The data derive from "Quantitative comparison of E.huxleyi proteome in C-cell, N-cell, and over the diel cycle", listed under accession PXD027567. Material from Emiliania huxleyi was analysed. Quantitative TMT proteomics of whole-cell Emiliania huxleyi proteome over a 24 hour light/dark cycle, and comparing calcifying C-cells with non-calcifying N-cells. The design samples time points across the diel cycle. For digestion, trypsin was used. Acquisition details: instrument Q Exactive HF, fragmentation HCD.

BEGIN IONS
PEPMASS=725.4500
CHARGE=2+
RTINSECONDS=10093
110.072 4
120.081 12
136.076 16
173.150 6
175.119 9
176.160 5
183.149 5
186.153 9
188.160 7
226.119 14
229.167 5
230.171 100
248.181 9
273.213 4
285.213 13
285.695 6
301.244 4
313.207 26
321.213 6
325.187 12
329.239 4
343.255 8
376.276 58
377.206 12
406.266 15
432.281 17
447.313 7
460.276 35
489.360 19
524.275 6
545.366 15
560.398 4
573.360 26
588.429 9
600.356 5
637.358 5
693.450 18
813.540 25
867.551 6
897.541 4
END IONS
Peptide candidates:
1. (+229.16)-M(+15.99)FLPQVIK(+229.16) (0.99)
Chemical formula: C63[13C]8H118N12[15N]2O15S
Explained intensity: 60%
Cleavages seen: 6 of 7
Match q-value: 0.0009
Species: Emiliania huxleyi
Measured neutral mass: 1448.885 Da
Peak labels: tag ion at 230.17; y1 at 376.28; b2-CH4SO at 460.28; b3-CH4SO at 573.36; y5 at 813.54; y2 at 489.36; parent-CH4SO(2+) at 693.45; internal PQV at 325.19; imm. F at 120.08; b1 at 377.21; y3 at 588.43; b2 at 524.28; b3 at 637.36; b6-CH4SO at 897.54